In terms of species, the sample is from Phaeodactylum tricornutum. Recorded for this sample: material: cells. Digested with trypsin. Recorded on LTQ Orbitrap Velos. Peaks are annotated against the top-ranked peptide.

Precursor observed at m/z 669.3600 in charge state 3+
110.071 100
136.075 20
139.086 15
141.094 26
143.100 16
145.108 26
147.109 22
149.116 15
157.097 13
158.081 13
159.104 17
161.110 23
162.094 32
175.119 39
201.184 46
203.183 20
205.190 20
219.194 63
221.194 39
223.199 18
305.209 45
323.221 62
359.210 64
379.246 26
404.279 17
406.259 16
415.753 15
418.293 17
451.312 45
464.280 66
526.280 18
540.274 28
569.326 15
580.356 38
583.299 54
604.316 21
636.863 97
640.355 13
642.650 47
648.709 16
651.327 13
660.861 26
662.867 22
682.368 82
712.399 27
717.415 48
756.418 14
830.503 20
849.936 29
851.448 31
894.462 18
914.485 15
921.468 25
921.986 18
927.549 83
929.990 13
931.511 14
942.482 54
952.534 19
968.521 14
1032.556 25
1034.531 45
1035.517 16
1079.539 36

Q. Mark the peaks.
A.
| m/z | ion |
|---|---|
| 110.071 | immonium H |
| 136.075 | immonium Y |
| 305.209 | intact tag |
| 359.210 | y3++ |
| 415.753 | y4++ |
| 451.312 | y1+ |
| 464.280 | y5++ |
| 540.274 | b6++ |
| 580.356 | y2+ |
| 583.299 | b2+ |
| 662.867 | y8++ |
| 682.368 | b3+ |
| 712.399 | y9++ |
| 717.415 | y3+ |
| 830.503 | y4+ |
| 914.485 | a5+ |
| 927.549 | y5+ |
| 942.482 | b5+ |
| 1079.539 | b6+ |

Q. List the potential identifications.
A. [iTRAQ8plex]-YDVPYHPLHEK[iTRAQ8plex] - 90%

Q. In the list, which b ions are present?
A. b2, b3, b5 and b6.

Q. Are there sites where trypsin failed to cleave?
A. None present.